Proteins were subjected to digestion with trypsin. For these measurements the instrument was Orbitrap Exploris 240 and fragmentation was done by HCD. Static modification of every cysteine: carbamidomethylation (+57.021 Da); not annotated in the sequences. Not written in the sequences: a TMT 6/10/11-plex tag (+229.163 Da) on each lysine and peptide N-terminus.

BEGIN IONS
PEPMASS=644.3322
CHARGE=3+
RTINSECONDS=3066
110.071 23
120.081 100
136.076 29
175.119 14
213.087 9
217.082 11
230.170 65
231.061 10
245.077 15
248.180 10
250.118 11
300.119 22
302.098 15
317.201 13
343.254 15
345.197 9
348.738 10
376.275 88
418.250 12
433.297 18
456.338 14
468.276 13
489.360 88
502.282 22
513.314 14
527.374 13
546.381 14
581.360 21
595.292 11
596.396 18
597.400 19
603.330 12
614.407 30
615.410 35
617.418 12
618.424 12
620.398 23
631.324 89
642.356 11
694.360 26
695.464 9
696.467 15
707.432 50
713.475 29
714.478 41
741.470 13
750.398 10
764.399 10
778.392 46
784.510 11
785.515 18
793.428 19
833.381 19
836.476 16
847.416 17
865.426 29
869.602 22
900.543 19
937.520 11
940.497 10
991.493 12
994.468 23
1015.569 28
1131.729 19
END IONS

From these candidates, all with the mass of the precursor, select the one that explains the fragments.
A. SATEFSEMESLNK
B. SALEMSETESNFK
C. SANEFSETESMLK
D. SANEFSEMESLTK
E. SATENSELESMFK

Candidate C: SANEFSETESMLK.

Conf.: 99%
Fragment assignments:
- Imm-F, 120.081
- int SE, 217.082
- intact tag, 230.170
- b1, 317.201
- y1, 376.275
- y2, 489.360
- b3, 502.282
- a4, 603.330
- y3, 620.398
- b4, 631.324
- y4, 707.432
- a5, 750.398
- b5, 778.392
- y5, 836.476
- b6-H2O, 847.416
- b6, 865.426
- y6, 937.520
- b7, 994.468